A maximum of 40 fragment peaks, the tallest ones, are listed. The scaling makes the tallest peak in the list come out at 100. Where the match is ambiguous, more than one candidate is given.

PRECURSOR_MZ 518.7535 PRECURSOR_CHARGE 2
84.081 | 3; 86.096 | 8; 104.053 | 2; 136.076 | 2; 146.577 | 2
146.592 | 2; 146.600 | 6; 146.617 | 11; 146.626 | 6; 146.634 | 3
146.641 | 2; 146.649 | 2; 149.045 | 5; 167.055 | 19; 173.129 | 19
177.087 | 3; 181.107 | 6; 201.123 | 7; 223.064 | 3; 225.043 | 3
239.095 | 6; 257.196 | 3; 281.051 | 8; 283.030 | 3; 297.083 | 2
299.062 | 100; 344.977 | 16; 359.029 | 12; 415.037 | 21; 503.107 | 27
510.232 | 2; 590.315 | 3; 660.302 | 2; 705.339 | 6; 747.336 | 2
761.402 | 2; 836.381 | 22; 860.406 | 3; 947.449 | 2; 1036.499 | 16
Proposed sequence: SIMDGKDLSA (0.99)
Modified residues: none; Elemental formula: C42H73N11O17S; Monoisotopic mass: 1035.4907 Da; Share of listed intensity explained: 25%; Organism: Homo sapiens; Neutral mass: 1035.492 Da; Residues the ladder does not order: S1-I2, G5-D7
Assigned peaks: y2 +SA = 177.087 | y6 = 590.315 | y7 +D = 705.339 | y8 +M = 836.381 | b2 +SI = 201.123 | b7 = 747.336 | b9 +LS = 947.449 | a2 = 173.129 | parent = 1036.499 | Imm-K-NH3 = 84.081 | Imm-L/I = 86.096 | Imm-M = 104.053

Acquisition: Taxonomy: Homo sapiens. Recorded for this sample: run type: fraction series; strain: SK-N-MC expressing HLA-A*02:01; material: cells; health: Ewing sarcoma; treatment: untreated; extract: HLA class I peptides (bb7.2 immunoprecipitation); fraction: 5. Peptides analyzed as is, no protease digest. The measurements were made on Orbitrap Fusion.